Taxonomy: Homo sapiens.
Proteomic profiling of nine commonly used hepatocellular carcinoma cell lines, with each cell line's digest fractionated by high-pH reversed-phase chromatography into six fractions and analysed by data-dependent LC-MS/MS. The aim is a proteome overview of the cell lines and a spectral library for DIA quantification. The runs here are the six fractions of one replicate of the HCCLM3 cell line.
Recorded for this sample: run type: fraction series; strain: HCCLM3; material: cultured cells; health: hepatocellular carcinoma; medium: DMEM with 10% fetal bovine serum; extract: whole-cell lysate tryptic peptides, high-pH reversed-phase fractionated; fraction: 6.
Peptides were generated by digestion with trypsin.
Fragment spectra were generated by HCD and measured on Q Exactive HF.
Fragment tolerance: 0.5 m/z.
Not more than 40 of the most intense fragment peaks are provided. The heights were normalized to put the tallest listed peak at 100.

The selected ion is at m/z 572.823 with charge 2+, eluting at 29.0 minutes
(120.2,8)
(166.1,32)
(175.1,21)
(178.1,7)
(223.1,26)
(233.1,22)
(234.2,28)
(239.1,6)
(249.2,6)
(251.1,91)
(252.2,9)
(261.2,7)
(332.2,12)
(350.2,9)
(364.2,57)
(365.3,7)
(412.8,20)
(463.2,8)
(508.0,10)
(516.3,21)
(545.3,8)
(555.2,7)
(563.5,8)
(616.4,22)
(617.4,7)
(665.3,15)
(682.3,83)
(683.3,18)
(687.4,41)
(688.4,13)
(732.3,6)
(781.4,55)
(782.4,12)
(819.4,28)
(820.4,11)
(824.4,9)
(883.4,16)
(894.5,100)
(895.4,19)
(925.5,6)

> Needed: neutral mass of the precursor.
First m/z − 1.00728, then × 2: 1143.631 Da.

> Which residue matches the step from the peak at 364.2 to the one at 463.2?
The spacing comes out at 99.0. That corresponds to valine (V), residue mass 99.1.

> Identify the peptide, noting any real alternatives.
  IHLVPC(cam)HLR	0.99

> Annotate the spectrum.
y1 (175.1), a2 (223.1), b2-H2O (233.1), b2 (251.1), b3 (364.2), b3 iso1 (365.3), b4 (463.2), y8++ (516.3), y5-NH3 (665.3), y5 (682.3), y5 iso1 (683.3), y6 (781.4), y6 iso1 (782.4), y7 (894.5), y7 iso1 (895.4)

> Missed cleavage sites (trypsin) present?
Count: 0.

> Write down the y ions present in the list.
y1, y5, y6, y7 and y8.

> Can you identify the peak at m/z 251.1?
m/z 251.1 is assigned as b2, that is, the first 2 residues (IH), charge 1+.

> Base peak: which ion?
The signal at m/z 894.5 is annotated y7: the last 7 residues (LVPCHLR), charge 1+.